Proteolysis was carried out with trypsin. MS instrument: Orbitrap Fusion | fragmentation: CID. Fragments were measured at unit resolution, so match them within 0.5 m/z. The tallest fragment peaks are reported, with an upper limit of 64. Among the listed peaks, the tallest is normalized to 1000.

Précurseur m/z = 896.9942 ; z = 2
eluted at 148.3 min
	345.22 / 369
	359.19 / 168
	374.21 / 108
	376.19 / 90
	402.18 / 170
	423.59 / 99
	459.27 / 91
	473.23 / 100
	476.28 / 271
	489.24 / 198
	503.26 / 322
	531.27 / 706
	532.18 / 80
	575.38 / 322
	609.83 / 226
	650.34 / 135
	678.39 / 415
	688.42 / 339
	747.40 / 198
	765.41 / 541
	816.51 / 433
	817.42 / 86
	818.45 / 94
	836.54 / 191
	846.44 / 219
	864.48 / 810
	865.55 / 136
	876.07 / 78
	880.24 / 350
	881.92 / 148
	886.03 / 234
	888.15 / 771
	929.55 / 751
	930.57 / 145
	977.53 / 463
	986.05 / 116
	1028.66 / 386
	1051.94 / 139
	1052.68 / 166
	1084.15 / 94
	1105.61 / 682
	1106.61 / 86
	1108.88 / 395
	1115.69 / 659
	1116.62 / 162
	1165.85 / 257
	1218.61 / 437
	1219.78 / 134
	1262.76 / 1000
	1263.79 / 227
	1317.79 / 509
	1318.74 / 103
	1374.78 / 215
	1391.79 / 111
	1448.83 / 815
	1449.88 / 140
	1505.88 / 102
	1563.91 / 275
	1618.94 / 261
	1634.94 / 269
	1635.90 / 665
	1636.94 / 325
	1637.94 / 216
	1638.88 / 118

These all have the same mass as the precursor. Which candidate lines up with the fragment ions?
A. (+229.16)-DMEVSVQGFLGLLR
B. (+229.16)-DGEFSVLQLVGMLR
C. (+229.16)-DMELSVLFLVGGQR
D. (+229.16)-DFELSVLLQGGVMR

Answer: B
Per candidate, the matched b and y ions number 6 for A, 23 for B, 5 for C and 3 for D.

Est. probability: 99%
Fragment annotation: 345.22 b1, 374.21 a2, 402.18 b2, 459.27 y4-NH3, 476.28 y4, 503.26 a3, 531.27 b3, 532.18 b3 13C, 575.38 y5, 650.34 a4, 678.39 b4, 688.42 y6, 747.40 b5-H2O, 765.41 b5, 816.51 y7, 817.42 y7 13C, 836.54 a6, 846.44 b6-H2O, 864.48 b6, 865.55 b6 13C, 888.15 parent-H2O 2+, 929.55 y8, 930.57 y8 13C, 977.53 b7, 1028.66 y9, 1105.61 b8, 1106.61 b8 13C, 1115.69 y10, 1116.62 y10 13C, 1218.61 b9, 1219.78 b9 13C, 1262.76 y11, 1263.79 y11 13C, 1317.79 b10, 1318.74 b10 13C, 1374.78 b11, 1391.79 y12, 1448.83 y13, 1449.88 y13 13C, 1505.88 b12, 1618.94 b13